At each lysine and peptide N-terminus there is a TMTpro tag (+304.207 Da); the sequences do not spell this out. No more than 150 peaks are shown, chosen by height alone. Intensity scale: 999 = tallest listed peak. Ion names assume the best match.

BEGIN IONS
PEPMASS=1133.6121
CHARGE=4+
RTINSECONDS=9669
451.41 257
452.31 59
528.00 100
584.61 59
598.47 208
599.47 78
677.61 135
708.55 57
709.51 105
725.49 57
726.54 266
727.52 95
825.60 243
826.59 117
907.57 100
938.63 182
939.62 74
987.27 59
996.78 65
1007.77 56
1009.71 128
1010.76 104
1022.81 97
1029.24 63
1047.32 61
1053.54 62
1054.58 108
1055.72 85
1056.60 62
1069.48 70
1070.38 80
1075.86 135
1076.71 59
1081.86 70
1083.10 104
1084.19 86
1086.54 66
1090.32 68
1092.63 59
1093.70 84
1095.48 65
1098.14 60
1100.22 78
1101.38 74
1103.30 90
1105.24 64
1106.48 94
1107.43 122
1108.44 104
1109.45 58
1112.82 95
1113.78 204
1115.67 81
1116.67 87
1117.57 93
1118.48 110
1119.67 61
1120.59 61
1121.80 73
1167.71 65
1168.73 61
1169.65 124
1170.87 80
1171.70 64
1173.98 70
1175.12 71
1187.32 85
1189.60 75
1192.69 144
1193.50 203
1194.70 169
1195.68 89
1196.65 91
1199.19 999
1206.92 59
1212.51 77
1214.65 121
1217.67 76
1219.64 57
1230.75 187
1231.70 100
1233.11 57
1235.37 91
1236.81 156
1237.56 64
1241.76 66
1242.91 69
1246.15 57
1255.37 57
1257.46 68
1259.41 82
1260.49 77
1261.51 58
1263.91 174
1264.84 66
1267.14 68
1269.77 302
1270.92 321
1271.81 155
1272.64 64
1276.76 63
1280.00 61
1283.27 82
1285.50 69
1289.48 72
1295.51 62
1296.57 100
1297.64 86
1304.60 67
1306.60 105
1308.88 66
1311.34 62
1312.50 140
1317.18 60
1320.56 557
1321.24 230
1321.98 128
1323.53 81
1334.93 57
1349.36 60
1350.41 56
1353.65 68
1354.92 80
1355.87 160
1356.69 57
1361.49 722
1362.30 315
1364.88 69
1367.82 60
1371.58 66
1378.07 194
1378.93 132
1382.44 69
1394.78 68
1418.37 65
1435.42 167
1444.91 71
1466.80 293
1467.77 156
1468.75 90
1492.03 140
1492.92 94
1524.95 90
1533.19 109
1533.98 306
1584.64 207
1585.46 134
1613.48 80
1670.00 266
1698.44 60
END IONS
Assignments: 451.41 is y1 +K, 598.47 is y2 +F, 726.54 is y3 +Q, 825.60 is y4 +V, 938.63 is y5 +L, 1009.71 is y6 +A, 1364.88 is y10, 1492.92 is y11 +Q, 907.57 is b5, 1054.58 is b6 +F, 1167.71 is b7 +L, 1466.80 is b10 +EGI, 1270.92 is b20^2+, 1320.56 is b21^2+ +V, 1492.03 is b24^2+ +DNN, 1584.64 is b26^2+ +GQ, 708.55 is y3-H2O, 709.51 is y3-NH3, 1378.07 is y23^2+ or b22^2+, 599.47 is y2 isotope, 727.52 is y3 isotope, 826.59 is y4 isotope, 939.62 is y5 isotope, 1010.76 is y6 isotope, 1055.72 is b6 isotope, 1467.77 is b10 isotope
Best match: M(+15.99)DVLQFLEGIPVDENAVHVLVDNNGQGLGQALVQFK - firm
Formula: C190[13C]14H326N48[15N]4O61S
Monoisotopic mass: 4530.4078 Da
Error: +2.5 ppm
Explained intensity: 25%
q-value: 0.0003
Species: Homo sapiens
Neutral mass: 4530.419 Da
Order not fixed by the main ion series: M1-Q5, E8-I10, P11-L20, D22-N24, G27-Q30

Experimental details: The sample was prepared from Homo sapiens. Recorded for this sample: strain: HEK293T; material: cultured cells; extract: AHA-labelled newly synthesized proteins, streptavidin enrichment. The peptides result from digestion with trypsin. Instrument = Orbitrap Fusion Lumos; fragmentation = CID. Fragment m/z values are accurate only to about 0.5.